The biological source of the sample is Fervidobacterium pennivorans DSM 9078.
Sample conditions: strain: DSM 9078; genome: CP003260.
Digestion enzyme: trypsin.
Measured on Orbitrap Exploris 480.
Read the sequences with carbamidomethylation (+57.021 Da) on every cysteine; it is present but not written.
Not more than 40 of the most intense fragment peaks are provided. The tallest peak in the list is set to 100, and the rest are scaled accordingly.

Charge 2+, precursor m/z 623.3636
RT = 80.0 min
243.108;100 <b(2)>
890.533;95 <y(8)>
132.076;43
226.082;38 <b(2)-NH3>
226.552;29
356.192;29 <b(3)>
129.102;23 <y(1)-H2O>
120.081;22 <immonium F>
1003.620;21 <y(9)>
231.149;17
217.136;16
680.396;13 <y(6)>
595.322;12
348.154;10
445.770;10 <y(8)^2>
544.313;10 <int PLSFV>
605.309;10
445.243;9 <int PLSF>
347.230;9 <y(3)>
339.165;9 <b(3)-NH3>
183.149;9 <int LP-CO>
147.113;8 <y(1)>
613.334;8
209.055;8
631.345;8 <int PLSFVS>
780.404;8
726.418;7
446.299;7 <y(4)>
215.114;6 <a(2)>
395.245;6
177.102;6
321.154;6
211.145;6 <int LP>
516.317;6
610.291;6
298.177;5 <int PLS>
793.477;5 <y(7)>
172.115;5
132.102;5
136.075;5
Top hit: NQLPLSFVSIK (near certain, 99%)
Modifications: none
Formula: C58H96N14O16
Precursor error: -0.2 ppm
Intensity explained: 68%
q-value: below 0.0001
Stretches of unproven order: N1-Q2, S6-F7, S9-I10